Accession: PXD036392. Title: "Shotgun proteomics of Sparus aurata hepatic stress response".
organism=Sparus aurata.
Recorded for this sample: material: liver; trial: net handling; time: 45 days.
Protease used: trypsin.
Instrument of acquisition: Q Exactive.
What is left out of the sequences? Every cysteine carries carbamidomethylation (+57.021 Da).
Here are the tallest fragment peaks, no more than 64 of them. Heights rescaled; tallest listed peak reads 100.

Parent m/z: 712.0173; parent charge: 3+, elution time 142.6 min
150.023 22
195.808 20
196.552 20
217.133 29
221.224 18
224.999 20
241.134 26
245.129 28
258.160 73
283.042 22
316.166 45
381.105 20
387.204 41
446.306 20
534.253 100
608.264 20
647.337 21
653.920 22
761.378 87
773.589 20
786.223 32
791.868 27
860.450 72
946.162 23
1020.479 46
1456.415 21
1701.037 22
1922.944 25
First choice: WVPFAAVASANCVNIPMMR
Chance of being right: 0.90
Could also be: none found
Modified residues: only the fixed ones
Theoretical neutral mass: 2133.0322 Da
Precursor error: -1.0 ppm
Cleavages seen: 5 of 18
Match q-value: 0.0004
From protein: Sidoreflexin (SFXN2, A0A671X6B9)
Neutral mass: 2133.030 Da
Order not shown by the fragments: W1-N11, P16-R19
What each peak is:
ion	m/z
y4	534.25
y6	761.38
a2	258.16
y7	860.45
y8	1020.48
int. PFA	316.17
int. PFAA	387.20
int. PF-CO	217.13
int. PF	245.13
y5	647.34